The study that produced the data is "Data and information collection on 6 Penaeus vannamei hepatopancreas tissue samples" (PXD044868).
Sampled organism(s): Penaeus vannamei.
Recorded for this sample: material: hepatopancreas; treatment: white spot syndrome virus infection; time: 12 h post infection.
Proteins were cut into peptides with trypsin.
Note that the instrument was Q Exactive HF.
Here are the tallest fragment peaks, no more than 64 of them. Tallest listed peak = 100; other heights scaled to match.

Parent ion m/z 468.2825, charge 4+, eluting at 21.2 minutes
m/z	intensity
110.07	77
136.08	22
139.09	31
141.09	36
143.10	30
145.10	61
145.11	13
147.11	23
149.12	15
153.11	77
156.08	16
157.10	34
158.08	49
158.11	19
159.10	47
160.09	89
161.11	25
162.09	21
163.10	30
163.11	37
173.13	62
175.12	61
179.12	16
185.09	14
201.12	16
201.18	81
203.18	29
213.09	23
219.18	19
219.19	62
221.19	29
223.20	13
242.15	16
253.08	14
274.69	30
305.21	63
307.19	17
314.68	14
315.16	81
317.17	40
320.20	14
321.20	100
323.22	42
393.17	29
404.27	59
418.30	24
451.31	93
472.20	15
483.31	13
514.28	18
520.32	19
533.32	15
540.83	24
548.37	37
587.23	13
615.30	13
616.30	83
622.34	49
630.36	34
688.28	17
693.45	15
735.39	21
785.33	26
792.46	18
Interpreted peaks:
y1 451.31
y2 548.37
y2^2+ 274.69
b1 418.30
b2 533.32
b3^2+ 483.31
b4^2+ 540.83
Sequence: (itraq8)-IDK(itraq8)DQNPK(itraq8)
P(correct): 80%
Alternatives: none of these (confidence 20%)